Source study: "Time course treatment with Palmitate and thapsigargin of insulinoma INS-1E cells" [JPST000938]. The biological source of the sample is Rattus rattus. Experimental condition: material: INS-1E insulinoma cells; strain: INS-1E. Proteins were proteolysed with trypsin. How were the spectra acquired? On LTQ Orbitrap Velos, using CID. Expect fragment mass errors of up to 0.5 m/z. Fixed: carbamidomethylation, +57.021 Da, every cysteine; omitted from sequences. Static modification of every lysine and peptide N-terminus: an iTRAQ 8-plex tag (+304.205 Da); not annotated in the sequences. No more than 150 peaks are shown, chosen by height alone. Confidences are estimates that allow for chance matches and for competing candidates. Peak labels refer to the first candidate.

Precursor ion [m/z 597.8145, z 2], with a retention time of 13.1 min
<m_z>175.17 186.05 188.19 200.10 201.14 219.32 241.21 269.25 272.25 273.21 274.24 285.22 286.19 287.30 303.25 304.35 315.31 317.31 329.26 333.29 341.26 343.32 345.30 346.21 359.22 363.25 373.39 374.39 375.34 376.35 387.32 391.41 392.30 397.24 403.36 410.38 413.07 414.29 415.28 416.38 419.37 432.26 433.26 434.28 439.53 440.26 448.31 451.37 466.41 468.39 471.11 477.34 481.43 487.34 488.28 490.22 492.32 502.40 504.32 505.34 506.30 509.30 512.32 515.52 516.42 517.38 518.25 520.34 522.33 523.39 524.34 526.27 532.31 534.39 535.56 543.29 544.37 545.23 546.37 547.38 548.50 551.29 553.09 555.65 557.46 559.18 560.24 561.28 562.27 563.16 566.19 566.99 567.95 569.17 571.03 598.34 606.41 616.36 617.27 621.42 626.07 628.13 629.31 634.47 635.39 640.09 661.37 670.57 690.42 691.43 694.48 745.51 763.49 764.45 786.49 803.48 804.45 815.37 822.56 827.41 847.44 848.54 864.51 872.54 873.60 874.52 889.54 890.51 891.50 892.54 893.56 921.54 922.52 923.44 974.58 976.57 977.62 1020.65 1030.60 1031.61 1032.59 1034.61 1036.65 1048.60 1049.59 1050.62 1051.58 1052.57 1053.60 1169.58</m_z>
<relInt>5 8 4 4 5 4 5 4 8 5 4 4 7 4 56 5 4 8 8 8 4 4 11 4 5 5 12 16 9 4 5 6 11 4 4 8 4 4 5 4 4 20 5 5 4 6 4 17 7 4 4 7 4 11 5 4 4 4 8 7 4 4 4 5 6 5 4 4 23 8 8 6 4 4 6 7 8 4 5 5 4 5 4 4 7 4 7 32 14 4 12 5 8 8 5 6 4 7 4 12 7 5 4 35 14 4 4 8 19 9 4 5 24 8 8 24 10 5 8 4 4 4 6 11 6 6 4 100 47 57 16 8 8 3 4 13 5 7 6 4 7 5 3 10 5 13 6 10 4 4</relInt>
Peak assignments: b5 = 892.54, y2 = 303.25, b3 = 634.47, y4 = 561.28, y6 = 803.48, b4 = 763.49, y3 = 432.26, y5 = 690.42, b5 13C = 893.56, y4 13C = 562.27, b3 13C = 635.39, b2-H2O = 487.34, b1 = 392.30, y6 13C = 804.45, y5 13C = 691.43, b4 13C = 764.45, y2-NH3 = 286.19, b6 = 1020.65, y4-H2O = 543.29, b4-H2O = 745.51, y1 = 175.17, y3 13C = 433.26, y3-NH3 = 415.28, b2-H2O 13C = 488.28, y2-H2O = 285.22, y3-H2O = 414.29, a3 = 606.41
Putative peptide: SLEEEQR [98%]
Molecular formula: C42[13C]7H83N14[15N]O19 | Monoisotopic mass: 1193.6195 Da | Explained intensity: 32% | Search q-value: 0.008 | Neutral mass: 1193.614 Da